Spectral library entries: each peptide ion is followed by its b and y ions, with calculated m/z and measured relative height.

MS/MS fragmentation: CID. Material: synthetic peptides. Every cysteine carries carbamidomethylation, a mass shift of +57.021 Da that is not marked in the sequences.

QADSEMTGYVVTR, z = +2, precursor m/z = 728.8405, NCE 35
276.167 20 y2
315.130 5 b3
347.698 8 y6++
375.235 46 y3
398.222 5 y7++
402.162 3 b4
474.303 63 y4
528.263 6 y9++
531.205 11 b5
571.779 5 y10++
629.293 9 y11++
637.367 26 y5
662.245 15 b6
664.811 22 y12++
694.388 94 y6
763.293 12 b7
795.436 100 y7
820.314 8 b8
926.476 75 y8
983.378 12 b9
1055.519 17 y9
1082.446 17 b10
1142.551 20 y10
1181.514 14 b11
1257.578 29 y11
1282.562 8 b12
1328.615 5 y12

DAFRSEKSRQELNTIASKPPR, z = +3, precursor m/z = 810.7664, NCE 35
369.224 25 y3
490.241 12 b4
497.319 6 y4
539.275 12 b9++
584.352 19 y5
603.305 6 b10++
655.389 44 y6
667.826 25 b11++
706.315 31 b6
724.368 12 b12++
755.428 19 y13++
768.473 31 y7
781.390 19 b13++
798.944 75 y14++
834.410 6 b7
862.992 75 y15++
869.520 19 y8
888.455 6 b15++
927.513 12 y16++
967.490 12 b17++
971.029 56 y17++
983.563 19 y9
1031.537 100 b18++
1080.064 12 b19++
1096.647 31 y10
1128.590 12 b20++
1225.690 6 y11
1353.749 12 y12

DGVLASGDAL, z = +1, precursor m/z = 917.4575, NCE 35
385.208 2 b4
456.245 11 b5
462.219 9 y5
533.257 15 y6
543.277 8 b6
600.299 4 b7
646.341 13 y7
715.326 24 b8
745.409 2 y8
786.363 100 b9
802.430 6 y9

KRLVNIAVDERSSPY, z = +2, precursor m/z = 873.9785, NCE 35
279.134 3 y2
609.299 10 y5
611.399 2 b5
647.883 6 b11++
691.399 3 b12++
724.483 2 b6
734.915 3 b13++
738.342 85 y6
783.442 12 b14++
795.520 2 b7
809.931 7 y14++
853.369 4 y7
894.588 4 b8
952.437 2 y8
1009.615 100 b9
1023.474 6 y9
1136.558 3 y10
1138.658 7 b10
1250.601 3 y11
1349.670 2 y12
1462.754 6 y13

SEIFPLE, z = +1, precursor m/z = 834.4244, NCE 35
261.145 4 y2
330.166 4 b3
358.197 100 y3
477.234 7 b4
505.266 34 y4
574.287 4 b5
618.350 11 y5
687.371 27 b6

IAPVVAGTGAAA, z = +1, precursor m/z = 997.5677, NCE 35
480.318 4 b5
518.257 3 y7
551.355 6 b6
608.377 6 b7
617.325 3 y8
709.424 7 b8
766.446 9 b9
813.446 35 y10
837.483 55 b10
884.484 6 y11
908.520 100 b11